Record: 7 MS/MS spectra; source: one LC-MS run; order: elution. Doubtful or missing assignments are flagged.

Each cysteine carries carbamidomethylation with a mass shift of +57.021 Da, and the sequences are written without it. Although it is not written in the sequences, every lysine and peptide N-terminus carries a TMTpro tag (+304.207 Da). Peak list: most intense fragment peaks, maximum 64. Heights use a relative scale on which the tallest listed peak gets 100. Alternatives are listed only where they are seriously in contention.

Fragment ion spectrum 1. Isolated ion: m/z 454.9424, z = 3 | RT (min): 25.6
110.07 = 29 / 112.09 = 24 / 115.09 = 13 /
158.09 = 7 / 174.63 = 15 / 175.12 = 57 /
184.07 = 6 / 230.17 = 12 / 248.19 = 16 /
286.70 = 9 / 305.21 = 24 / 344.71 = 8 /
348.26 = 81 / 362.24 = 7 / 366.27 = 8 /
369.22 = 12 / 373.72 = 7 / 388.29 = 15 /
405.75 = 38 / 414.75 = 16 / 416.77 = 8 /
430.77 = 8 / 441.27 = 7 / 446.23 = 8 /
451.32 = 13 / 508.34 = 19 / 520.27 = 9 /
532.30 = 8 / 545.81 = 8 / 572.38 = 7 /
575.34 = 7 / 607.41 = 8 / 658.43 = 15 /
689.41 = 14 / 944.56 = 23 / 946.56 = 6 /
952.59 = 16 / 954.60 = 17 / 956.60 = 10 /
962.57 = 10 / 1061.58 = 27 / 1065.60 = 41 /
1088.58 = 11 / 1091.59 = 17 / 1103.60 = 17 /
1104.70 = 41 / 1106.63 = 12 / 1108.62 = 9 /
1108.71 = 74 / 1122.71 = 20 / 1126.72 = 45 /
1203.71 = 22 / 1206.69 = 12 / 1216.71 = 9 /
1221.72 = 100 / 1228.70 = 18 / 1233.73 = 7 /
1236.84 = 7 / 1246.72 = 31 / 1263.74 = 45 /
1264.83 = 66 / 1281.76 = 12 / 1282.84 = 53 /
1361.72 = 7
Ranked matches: no reliable match

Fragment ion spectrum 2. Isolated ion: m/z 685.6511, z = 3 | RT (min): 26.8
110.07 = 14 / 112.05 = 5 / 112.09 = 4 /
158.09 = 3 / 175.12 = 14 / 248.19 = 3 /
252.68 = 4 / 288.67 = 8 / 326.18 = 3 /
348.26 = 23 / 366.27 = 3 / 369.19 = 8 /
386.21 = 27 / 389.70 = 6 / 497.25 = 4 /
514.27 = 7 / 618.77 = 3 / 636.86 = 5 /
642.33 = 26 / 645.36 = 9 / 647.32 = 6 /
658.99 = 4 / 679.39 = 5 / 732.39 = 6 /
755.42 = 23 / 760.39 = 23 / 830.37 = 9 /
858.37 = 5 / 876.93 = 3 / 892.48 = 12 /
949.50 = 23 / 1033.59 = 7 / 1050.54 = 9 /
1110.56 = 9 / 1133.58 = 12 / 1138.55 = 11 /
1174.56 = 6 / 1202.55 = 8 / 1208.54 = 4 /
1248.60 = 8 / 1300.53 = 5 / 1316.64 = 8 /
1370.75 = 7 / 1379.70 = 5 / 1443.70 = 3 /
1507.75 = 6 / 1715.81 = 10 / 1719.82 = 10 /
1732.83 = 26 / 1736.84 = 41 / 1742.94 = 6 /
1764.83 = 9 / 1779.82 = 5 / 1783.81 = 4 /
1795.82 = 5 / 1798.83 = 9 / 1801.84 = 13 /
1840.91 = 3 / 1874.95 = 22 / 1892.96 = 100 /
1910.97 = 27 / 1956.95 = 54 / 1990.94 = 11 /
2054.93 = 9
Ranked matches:
#1 RDS[Phospho]DM[Oxidation]TGHIQQPGGR [firm]
Explained intensity: 36%
Annotation: imm. H 110.07 | imm. R-NH3 112.09 | y1-NH3+ 158.09 | y1+ 175.12 | b2++ 288.67 | y4-NH3+ 369.19 | y4+ 386.21 | y5-NH3+ 497.25 | y5+ 514.27 | y6+ 642.33 | b3-H3PO4+ 645.36 | y7+ 755.42 | b4-H3PO4+ 760.39 | a4+ 830.37 | b4+ 858.37 | y8+ 892.48 | y9+ 949.50 | y10+ 1050.54 | y11-CH4SO+ 1133.58 | b8-H3PO4+ 1202.55 | y12-CH4SO+ 1248.60 | b8+ 1300.53 | b10-H3PO4+ 1443.70 | prec+ 2054.93

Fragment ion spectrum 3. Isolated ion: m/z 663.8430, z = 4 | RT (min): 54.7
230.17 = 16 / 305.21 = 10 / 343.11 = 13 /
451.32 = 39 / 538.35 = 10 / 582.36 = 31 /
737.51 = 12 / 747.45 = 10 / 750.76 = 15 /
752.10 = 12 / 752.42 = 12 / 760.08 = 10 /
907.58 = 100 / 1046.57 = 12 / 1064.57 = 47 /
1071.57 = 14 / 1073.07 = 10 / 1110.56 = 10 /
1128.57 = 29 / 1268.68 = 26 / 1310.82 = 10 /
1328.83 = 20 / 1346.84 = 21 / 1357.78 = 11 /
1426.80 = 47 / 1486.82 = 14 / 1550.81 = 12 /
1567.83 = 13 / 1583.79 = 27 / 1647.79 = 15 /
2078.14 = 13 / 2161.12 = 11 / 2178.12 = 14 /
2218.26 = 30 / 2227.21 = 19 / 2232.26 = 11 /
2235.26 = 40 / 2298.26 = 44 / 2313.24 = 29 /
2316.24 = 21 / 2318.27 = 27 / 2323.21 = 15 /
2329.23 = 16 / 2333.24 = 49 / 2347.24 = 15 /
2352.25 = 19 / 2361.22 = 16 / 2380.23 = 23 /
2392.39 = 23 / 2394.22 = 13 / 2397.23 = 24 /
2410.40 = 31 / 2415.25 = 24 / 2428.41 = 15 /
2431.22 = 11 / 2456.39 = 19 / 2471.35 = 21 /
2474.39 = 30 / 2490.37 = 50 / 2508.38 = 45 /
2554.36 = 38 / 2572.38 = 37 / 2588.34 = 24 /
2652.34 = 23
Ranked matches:
#1 KST[Phospho]PVRS[Phospho]PGGSTM[Oxidation]MK [fair]
#2 KS[Phospho]TPVRS[Phospho]PGGSTM[Oxidation]MK [speculative]
The fragments leave the site open.
Annotation (best match): cleaved tag 305.21 | y1+ 451.32 | y2+ 582.36 | b1+ 737.51 | b3-H3PO4+ 907.58 | y8-CH4SO+ 1064.57 | y8-H2O+ 1110.56 | y8+ 1128.57 | b6+ 1357.78 | b7-H3PO4+ 1426.80 | y12-CH4SO+ 1583.79 | y12+ 1647.79 | prec+ 2652.34

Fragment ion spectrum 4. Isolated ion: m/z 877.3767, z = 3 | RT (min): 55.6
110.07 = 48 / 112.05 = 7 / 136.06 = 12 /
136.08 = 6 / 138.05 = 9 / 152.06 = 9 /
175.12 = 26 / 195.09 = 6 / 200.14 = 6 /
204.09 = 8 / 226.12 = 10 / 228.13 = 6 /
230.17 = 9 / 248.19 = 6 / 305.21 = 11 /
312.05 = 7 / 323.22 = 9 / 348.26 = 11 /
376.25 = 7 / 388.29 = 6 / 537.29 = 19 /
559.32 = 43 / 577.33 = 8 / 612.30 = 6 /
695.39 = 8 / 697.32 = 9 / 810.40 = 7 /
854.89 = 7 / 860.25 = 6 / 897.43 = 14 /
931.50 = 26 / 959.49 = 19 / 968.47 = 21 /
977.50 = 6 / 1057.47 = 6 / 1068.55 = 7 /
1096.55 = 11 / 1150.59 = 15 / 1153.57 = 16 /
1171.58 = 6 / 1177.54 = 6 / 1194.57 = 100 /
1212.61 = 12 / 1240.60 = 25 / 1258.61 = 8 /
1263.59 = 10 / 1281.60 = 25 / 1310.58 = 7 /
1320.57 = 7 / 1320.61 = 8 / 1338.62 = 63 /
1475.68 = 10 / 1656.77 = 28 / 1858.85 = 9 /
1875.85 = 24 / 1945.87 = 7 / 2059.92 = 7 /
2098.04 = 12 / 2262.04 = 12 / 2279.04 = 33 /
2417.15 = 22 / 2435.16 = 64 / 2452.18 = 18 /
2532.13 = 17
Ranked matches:
#1 AGGS[Phospho]PAS[Phospho]YHGSPEASLCPQHR [fair]
#2 AGGS[Phospho]PASYHGS[Phospho]PEASLCPQHR [speculative]
#3 AGGSPAS[Phospho]Y[Phospho]HGSPEASLCPQHR [speculative]
The fragments leave the site open.
Annotation (best match): imm. H 110.07 | imm. Y 136.08 | y1+ 175.12 | internal HG 195.09 | internal PQ 226.12 | cleaved tag 305.21 | a1+ 348.26 | b1+ 376.25 | y4+ 537.29 | b4-H3PO4+ 559.32 | y5+ 697.32 | y6+ 810.40 | y7+ 897.43 | y8+ 968.47 | b8-H3PO4+ 1057.47 | y10-NH3+ 1177.54 | y10+ 1194.57 | y11-H2O+ 1263.59 | y11+ 1281.60 | y12-H2O+ 1320.61 | y12+ 1338.62 | y13+ 1475.68 | y17-H3PO4+ 1875.85

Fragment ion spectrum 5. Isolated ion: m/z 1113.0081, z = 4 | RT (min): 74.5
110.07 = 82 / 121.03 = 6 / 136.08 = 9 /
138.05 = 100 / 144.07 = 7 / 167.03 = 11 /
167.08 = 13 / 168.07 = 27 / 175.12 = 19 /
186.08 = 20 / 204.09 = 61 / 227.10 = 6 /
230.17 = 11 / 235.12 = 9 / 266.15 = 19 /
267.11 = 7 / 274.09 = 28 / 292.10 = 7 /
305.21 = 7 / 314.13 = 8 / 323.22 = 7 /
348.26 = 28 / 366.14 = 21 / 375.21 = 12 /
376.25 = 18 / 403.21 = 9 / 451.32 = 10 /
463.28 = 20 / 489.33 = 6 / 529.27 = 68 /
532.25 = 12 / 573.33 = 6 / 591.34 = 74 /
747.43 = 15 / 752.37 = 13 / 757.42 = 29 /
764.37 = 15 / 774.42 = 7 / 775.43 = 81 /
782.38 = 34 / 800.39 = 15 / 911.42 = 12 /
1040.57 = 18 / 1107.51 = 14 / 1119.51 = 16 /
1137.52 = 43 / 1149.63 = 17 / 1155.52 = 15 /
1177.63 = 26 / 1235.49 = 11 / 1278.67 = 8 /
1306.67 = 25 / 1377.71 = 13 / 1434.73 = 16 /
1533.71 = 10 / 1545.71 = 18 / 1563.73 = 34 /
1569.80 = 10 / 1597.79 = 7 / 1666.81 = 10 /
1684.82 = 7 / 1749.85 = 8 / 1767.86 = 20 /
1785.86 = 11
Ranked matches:
#1 ASQPSPPAHEAGYSTLAQSYTSDHPSELPEEPSS[Phospho]PQER [tentative]
#2 ASQPSPPAHEAGYSTLAQSYTSDHPSELPEEPS[Phospho]SPQER [speculative]
The fragments leave the site open.
Annotation (best match): imm. H 110.07 | imm. Y 136.08 | y1+ 175.12 | internal PE 227.10 | internal HP 235.12 | internal PPA 266.15 | internal HE 267.11 | cleaved tag 305.21 | internal PSE 314.13 | a1+ 348.26 | b1+ 376.25 | internal PPAH 403.21 | b2+ 463.28 | y4+ 529.27 | internal PPAHE 532.25 | b3-H2O+ 573.33 | b3+ 591.34 | a5+ 747.43 | b5-H2O+ 757.42 | b5+ 775.43 | y7-H3PO4+ 782.38 | y8-H3PO4+ 911.42 | b8+ 1040.57 | y10-H3PO4+ 1137.52 | a9+ 1149.63 | b9+ 1177.63 | y10+ 1235.49 | a10+ 1278.67 | b10+ 1306.67 | b11+ 1377.71 | b12+ 1434.73 | y14-H3PO4+ 1563.73 | a13+ 1569.80 | b13+ 1597.79 | b14-H2O+ 1666.81 | b14+ 1684.82 | b15-H2O+ 1767.86 | b15+ 1785.86

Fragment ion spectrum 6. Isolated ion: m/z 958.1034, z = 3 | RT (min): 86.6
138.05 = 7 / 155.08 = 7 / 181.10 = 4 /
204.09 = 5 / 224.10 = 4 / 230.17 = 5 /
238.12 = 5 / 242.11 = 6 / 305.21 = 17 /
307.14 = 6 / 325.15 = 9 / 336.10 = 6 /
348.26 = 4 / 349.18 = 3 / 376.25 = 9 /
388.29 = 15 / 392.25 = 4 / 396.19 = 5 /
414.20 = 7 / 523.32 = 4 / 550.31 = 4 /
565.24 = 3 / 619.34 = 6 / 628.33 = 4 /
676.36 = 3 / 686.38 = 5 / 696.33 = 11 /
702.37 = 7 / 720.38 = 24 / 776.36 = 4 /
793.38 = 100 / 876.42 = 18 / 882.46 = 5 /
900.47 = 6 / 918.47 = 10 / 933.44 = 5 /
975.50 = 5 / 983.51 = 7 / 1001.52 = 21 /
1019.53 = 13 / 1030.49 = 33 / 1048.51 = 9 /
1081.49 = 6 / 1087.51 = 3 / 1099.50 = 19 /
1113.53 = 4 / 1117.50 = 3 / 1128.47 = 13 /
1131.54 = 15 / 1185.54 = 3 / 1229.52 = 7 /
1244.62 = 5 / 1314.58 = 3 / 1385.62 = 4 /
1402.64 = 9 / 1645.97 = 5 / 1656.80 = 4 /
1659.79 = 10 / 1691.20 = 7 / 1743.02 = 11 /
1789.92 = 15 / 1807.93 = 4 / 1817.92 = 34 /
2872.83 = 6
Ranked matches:
#1 SGTST[Phospho]PTTPGSTAITPGT[Phospho]PPSYSSR [tentative]
#2 SGTS[Phospho]TPTTPGSTAITPGT[Phospho]PPSYSSR [tentative]
The fragments leave the site open.
Annotation (best match): internal PG 155.08 | internal PGS-H2O 224.10 | internal PGS 242.11 | cleaved tag 305.21 | internal PGT[Phospho] 336.10 | y3+ 349.18 | b1+ 392.25 | internal PGSTA 414.20 | b3+ 550.31 | b4-H2O+ 619.34 | y6+ 696.33 | b5-H3PO4+ 720.38 | y7-NH3+ 776.36 | y7+ 793.38 | y8-H3PO4+ 876.42 | b7-H3PO4+ 918.47 | y9-H3PO4+ 933.44 | b8-H3PO4+ 1019.53 | y10-H3PO4+ 1030.49 | b8-H2O+ 1099.50 | b8+ 1117.50 | y10+ 1128.47 | y11-H3PO4+ 1131.54 | y11+ 1229.52 | y12-H3PO4+ 1244.62

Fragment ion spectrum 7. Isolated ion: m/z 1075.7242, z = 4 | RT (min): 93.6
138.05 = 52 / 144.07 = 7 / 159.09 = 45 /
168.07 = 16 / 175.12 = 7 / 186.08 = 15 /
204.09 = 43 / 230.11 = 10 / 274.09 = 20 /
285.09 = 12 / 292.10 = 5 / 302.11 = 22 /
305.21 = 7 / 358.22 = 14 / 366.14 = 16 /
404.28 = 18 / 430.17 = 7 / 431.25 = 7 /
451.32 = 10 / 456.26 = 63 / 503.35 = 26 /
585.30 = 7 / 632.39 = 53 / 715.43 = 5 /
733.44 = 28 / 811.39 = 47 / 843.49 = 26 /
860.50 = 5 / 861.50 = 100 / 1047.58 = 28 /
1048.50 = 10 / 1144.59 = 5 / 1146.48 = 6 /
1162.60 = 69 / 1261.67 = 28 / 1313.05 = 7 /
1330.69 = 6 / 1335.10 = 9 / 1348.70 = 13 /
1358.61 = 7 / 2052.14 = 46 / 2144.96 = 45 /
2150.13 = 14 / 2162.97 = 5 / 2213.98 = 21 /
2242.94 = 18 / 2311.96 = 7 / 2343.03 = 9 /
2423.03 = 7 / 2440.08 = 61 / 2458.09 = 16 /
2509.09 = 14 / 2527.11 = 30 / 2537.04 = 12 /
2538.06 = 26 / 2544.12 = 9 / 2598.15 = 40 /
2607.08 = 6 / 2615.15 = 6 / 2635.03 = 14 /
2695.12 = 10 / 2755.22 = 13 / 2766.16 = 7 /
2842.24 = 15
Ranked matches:
#1 VVETQWDVSSAASPES[Phospho]PQECARPEEPAS[Phospho]PEEPPSR [fair]
#2 VVETQWDVSSAAS[Phospho]PESPQECARPEEPAS[Phospho]PEEPPSR [speculative]
The fragments leave the site open.
Annotation (best match): imm. W 159.09 | y1+ 175.12 | internal TQ 230.11 | internal WD 302.11 | cleaved tag 305.21 | b1+ 404.28 | internal QWD 430.17 | y4+ 456.26 | b2+ 503.35 | y5+ 585.30 | b3+ 632.39 | b4-H2O+ 715.43 | b4+ 733.44 | y7+ 811.39 | b5-H2O+ 843.49 | b5+ 861.50 | b6+ 1047.58 | y10-H3PO4+ 1048.50 | b7-H2O+ 1144.59 | y10+ 1146.48 | b7+ 1162.60 | b8+ 1261.67 | y23-H3PO4++ 1313.05 | b9-H2O+ 1330.69 | b9+ 1348.70 | y19-H3PO4+ 2144.96 | y19+ 2242.94 | y20-H3PO4+ 2311.96 | y22-H3PO4+ 2538.06

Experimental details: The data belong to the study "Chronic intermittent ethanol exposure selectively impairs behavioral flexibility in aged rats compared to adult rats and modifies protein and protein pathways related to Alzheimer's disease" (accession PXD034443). The sample under study is from Rattus norvegicus. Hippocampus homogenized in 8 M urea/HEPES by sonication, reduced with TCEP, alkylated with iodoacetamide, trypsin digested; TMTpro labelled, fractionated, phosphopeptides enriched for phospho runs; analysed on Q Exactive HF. The sample: material: hippocampus; time: aged (70 weeks old at start); extract: phosphopeptide enrichment; tmt mix: ethanol gavage and water gavage rats; fraction: 4. The digestion used trypsin. The instrument in this experiment was Q Exactive HF.